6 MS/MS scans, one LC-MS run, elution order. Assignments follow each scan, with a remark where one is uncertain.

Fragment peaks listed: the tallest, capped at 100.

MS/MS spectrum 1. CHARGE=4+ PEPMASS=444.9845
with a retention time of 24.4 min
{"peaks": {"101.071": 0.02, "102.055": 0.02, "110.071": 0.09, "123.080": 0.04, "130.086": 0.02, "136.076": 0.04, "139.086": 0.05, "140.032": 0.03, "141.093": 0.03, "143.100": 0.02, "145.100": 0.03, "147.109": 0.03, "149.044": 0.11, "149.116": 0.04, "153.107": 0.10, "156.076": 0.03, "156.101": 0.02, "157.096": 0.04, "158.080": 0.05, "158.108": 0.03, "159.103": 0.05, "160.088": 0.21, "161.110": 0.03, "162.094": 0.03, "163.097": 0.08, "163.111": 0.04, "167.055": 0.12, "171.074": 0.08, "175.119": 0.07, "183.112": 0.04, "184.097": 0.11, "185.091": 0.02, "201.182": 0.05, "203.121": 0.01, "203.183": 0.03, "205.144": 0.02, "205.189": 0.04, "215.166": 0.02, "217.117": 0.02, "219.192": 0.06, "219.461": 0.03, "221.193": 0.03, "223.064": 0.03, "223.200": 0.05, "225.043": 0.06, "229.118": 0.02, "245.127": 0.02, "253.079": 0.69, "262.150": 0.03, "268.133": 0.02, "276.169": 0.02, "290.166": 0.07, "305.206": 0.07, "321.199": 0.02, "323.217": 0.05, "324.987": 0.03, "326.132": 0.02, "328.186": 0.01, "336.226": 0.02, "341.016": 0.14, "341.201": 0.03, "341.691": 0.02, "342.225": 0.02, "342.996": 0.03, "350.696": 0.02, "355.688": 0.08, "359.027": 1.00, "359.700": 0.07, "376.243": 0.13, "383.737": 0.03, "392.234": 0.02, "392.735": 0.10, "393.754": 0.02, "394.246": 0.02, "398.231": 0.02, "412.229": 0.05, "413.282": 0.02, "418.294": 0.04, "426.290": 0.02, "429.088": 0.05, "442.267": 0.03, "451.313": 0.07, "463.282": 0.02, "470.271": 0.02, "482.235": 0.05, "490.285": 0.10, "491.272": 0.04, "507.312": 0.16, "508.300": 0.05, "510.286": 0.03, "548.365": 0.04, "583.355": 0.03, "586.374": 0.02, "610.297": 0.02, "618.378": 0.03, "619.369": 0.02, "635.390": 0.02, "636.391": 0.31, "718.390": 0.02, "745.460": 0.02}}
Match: [iTRAQ8plex]-HHMILTEQGYSR picked at isotope +1
Certainty: fair, 75%
Measured neutral mass: 1775.909 Da (M+1 peak)
Fragment assignments:
imm Q	101.071
imm E	102.055
imm H	110.071
imm Y	136.076
y1	175.119
y2-NH3	245.127
y2	262.150
b2++	290.166
b3++	355.688
b4++	412.229
b1	442.267
y4	482.235
b6-H2O++	510.286
y5	610.297

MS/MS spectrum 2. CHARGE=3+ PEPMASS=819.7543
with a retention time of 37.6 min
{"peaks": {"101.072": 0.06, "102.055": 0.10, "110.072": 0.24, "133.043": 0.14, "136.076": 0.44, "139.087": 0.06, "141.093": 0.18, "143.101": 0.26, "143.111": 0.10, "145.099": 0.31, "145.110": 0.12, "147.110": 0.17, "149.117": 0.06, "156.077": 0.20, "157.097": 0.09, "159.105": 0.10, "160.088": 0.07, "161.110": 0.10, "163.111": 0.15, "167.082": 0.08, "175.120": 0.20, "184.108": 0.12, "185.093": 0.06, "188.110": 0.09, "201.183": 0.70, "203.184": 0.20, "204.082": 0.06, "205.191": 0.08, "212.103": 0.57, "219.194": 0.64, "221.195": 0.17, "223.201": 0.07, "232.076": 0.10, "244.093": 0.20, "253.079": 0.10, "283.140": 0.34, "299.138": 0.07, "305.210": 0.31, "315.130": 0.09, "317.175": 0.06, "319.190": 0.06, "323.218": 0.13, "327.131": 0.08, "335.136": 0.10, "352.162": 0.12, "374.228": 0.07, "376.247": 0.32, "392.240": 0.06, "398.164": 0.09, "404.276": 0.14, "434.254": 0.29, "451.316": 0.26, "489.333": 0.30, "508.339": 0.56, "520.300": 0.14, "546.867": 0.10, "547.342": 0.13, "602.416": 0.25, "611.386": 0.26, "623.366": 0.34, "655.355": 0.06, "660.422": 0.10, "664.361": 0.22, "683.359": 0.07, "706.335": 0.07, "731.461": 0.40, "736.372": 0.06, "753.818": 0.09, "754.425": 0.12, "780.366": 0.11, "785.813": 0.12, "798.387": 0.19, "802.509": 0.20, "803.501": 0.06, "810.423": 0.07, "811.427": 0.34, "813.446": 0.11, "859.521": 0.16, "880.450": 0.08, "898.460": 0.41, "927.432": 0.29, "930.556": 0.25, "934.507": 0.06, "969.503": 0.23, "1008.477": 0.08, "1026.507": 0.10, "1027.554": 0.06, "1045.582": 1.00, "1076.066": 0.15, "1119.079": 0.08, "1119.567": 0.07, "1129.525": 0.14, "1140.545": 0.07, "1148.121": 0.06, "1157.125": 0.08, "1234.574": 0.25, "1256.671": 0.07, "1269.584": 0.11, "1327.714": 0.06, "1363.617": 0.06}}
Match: [iTRAQ8plex]-ALLEAGADPNAC[Carbamidomethyl]ASGMDGK[iTRAQ8plex] picked at isotope +1
Certainty: firm, 99%
Chemical formula: C88[13C]14H170N28[15N]2O35S2 | Share of listed intensity explained: 38% | Cleavages seen: 15 of 18 | Measured neutral mass: 2456.241 Da (M+1 peak)
Fragment assignments:
imm E	102.055
imm C(cam)	133.043
GAD internal	244.093
PNA internal	283.140
intact tag	305.210
AGAD internal	315.130
DPN internal	327.131
b1	376.247
ADPN internal	398.164
y1	451.316
b2	489.333
y2	508.339
b3	602.416
y3	623.366
y11++	706.335
b4	731.461
y5	811.427
b6	859.521
y6-H2O	880.450
y6	898.460
b7	930.556
y7	969.503
b8	1045.582
y8	1129.525
b10	1256.671
b11	1327.714

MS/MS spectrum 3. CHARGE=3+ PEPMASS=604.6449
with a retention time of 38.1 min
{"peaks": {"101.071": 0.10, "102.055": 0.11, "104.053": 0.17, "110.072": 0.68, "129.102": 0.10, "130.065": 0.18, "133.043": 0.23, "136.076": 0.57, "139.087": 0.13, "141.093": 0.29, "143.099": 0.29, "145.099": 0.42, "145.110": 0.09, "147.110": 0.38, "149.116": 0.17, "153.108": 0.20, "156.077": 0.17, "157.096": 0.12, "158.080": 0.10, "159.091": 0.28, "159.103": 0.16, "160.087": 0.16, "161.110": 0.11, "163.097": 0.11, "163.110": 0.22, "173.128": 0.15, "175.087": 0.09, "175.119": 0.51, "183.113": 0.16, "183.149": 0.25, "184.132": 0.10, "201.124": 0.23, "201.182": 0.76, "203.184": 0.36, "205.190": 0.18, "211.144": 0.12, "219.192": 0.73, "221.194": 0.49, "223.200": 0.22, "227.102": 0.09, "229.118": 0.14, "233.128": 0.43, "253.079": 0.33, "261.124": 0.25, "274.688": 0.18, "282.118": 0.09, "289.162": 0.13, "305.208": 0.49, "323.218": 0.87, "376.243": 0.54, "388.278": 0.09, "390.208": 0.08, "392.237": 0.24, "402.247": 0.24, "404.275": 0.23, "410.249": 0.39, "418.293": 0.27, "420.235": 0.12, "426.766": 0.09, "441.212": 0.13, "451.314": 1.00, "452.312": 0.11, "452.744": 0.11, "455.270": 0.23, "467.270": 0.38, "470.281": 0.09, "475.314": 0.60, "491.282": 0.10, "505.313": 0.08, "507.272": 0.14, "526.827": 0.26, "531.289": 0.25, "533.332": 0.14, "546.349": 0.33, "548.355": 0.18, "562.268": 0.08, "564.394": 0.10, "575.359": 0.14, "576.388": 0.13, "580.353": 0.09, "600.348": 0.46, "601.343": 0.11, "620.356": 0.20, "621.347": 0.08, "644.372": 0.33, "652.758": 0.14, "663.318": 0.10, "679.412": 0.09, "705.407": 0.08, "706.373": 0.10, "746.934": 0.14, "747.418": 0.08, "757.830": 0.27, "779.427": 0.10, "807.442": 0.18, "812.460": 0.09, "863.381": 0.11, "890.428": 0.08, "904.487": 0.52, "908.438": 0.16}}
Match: [iTRAQ8plex]-AVAC[Carbamidomethyl]N[Deamidated]SPYIEIGGR
Certainty: firm, 98%
Chemical formula: C71[13C]7H126N21[15N]O25S | Mass error: -3.4 ppm | Share of listed intensity explained: 21% | Cleavages seen: 11 of 13 | Measured neutral mass: 1810.913 Da
Fragment assignments:
imm E	102.055
imm C(cam)	133.043
imm Y	136.076
y1	175.119
y3	289.162
b1	376.243
y4	402.247
y8++	452.744
b2	475.314
y5	531.289
b3	546.349
y6	644.372
b4	706.373
y7	807.442
b6-H2O	890.428
y8	904.487
b6	908.438

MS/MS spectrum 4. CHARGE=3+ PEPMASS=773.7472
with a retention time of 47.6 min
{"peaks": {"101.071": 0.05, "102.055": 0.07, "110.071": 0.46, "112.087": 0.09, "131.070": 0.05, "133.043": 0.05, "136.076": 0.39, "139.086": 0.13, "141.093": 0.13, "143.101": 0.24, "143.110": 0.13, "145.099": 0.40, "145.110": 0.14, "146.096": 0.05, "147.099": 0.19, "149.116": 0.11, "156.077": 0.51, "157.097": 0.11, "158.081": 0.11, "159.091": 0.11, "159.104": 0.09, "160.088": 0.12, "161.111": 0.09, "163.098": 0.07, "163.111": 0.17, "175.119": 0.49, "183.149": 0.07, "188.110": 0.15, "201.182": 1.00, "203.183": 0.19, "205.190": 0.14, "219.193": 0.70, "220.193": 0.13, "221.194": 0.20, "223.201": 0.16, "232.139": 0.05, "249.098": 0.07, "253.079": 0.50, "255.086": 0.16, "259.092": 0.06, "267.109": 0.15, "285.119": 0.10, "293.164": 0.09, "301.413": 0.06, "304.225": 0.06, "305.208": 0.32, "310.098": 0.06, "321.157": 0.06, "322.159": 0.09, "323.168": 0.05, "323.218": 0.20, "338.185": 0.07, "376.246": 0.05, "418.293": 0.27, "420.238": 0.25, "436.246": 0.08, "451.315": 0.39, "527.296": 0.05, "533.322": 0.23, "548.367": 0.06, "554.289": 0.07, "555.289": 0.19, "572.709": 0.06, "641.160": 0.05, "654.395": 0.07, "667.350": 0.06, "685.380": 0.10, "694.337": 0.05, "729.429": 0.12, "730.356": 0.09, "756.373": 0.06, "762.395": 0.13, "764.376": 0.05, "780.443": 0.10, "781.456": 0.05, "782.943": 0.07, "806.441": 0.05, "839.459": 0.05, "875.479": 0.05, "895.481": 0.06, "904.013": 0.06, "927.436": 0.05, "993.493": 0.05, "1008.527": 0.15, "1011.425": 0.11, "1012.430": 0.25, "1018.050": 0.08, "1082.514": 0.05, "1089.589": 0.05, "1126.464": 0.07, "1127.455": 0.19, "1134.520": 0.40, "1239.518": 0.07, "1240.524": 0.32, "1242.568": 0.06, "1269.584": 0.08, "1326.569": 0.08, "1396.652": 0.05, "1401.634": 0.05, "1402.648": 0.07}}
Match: [iTRAQ8plex]-DLNDLK[iTRAQ8plex]QELELDEH
Certainty: good, 90%
Chemical formula: C86[13C]14H163N25[15N]2O35 | Mass error: -0.8 ppm | Share of listed intensity explained: 16% | Cleavages seen: 9 of 13 | Measured neutral mass: 2318.220 Da
Fragment assignments:
imm Q	101.071
imm E	102.055
imm H	110.071
y1	156.077
y2-H2O	267.109
y2	285.119
b1	420.238
b2	533.322
b6++	654.395
b4	762.395
b8++	782.943
b5	875.479
b10-NH3++	895.481
b10++	904.013
b12++	1018.050

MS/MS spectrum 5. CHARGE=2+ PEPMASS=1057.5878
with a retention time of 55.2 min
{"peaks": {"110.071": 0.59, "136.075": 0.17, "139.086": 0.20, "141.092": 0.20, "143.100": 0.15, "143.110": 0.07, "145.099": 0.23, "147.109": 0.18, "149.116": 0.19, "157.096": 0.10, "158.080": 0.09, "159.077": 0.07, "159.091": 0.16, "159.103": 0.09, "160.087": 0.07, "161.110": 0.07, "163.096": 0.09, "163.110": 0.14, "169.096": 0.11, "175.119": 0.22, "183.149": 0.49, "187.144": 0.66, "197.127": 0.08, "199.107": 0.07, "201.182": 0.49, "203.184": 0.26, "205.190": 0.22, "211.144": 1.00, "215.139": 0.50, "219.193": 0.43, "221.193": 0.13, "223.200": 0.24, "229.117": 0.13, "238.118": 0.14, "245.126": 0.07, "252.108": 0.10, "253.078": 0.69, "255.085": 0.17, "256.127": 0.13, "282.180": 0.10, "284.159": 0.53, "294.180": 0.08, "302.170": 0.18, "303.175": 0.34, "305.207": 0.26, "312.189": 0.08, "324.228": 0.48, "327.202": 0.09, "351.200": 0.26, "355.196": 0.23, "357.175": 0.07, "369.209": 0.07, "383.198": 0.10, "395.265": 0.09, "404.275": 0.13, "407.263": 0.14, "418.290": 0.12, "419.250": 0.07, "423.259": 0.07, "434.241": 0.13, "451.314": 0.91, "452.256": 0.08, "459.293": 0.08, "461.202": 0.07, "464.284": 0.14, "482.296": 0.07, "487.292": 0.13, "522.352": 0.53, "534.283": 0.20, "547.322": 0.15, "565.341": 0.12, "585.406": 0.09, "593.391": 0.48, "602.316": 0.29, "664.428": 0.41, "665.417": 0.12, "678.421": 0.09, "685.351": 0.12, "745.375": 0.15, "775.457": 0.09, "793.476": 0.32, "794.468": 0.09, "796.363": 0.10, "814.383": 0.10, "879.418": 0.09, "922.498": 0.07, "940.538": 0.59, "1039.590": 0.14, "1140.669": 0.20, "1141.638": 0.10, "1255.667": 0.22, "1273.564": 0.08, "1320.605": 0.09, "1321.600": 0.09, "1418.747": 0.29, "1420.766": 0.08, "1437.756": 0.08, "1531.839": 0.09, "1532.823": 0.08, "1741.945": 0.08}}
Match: TLSAPLLYDTVFEAAAK[iTRAQ8plex]
Certainty: firm, 99%
Chemical formula: C91[13C]7H156N21[15N]O29 | Mass error: -0.2 ppm | Share of listed intensity explained: 41% | Cleavages seen: 14 of 16 | Measured neutral mass: 2113.161 Da
Fragment assignments:
imm Y	136.075
a2	187.144
b2-H2O	197.127
b2	215.139
SAP-H2O internal	238.118
SAP internal	256.127
APL internal	282.180
b3-H2O	284.159
b3	302.170
PLL internal	324.228
b4-H2O	355.196
APLL internal	395.265
y1	451.314
b5-H2O	452.256
PLLY internal	487.292
y2	522.352
b6-H2O	565.341
y3	593.391
PLLYD internal	602.316
y4	664.428
b7-H2O	678.421
y5-H2O	775.457
y5	793.476
y6	940.538
y7	1039.590
y8	1140.669
y9	1255.667
y10	1418.747
y11	1531.839
y13	1741.945

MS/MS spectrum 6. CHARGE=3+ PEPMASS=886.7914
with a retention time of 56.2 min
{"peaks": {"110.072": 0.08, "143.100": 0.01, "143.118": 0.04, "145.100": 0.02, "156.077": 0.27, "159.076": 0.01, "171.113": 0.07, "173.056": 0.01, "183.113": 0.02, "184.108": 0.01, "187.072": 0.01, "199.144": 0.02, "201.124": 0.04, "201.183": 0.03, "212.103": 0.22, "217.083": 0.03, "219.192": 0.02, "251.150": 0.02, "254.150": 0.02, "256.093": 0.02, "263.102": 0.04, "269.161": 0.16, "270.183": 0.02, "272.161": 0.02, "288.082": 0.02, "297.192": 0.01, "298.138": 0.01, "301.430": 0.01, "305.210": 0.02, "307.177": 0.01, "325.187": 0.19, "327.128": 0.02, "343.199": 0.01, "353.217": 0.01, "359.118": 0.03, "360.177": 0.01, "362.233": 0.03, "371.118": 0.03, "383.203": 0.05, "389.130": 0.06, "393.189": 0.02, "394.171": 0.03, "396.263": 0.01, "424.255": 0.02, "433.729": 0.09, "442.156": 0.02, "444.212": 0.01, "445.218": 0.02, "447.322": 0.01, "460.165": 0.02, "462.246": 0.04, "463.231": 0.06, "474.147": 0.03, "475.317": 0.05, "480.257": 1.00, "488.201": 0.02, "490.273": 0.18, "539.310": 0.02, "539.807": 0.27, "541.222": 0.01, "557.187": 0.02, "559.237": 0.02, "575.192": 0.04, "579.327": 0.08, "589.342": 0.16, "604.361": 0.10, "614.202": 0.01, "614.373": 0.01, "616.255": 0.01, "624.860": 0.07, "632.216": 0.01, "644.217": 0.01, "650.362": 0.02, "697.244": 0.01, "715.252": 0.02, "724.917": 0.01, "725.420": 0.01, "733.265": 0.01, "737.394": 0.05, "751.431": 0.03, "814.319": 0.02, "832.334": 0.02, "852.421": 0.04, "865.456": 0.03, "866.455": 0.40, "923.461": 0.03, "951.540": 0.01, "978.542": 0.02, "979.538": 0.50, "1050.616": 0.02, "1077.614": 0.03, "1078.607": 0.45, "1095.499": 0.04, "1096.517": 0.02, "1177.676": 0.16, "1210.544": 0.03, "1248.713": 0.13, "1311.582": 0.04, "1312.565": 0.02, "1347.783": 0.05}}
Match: [iTRAQ8plex]-GLEFDLVVAVTDGDADSAVPNLH
Certainty: firm, 99%
Chemical formula: C110[13C]7H184N29[15N]O40 | Mass error: +1.2 ppm | Share of listed intensity explained: 75% | Cleavages seen: 20 of 22 | Measured neutral mass: 2657.352 Da
Fragment assignments:
imm H	110.072
VA-CO internal	143.118
y1	156.077
SA internal	159.076
VA internal	171.113
DG internal	173.056
VT-H2O internal	183.113
PN-CO internal	184.108
DA internal	187.072
VV internal	199.144
VT internal	201.124
PN internal	212.103
TD internal	217.083
y2-H2O	251.150
AVT-H2O internal	254.150
FD internal	263.102
y2	269.161
VVA internal	270.183
AVT internal	272.161
DGD internal	288.082
intact tag	305.210
PNL internal	325.187
DGDA internal	359.118
b1	362.233
y3	383.203
TDGD internal	389.130
VPNL internal	424.255
a2	447.322
y4-H2O	462.246
y4-NH3	463.231
b2	475.317
y4	480.257
y5	579.327
b3	604.361
y6	650.362
y7	737.394
b4	751.431
y8	852.421
b5	866.455
y9	923.461
a6	951.540
b6	979.538
a7	1050.616
b7	1078.607
y11	1095.499
b8	1177.676
b9	1248.713
y13	1311.582
b10	1347.783

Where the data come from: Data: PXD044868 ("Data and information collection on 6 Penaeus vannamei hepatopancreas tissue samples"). Organism(s): Penaeus vannamei. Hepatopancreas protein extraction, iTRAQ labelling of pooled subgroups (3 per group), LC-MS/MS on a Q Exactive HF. Sample details: material: hepatopancreas; treatment: white spot syndrome virus infection; time: 12 h post infection. The proteins had been digested by trypsin. The mass spectrometer used for acquisition was Q Exactive HF.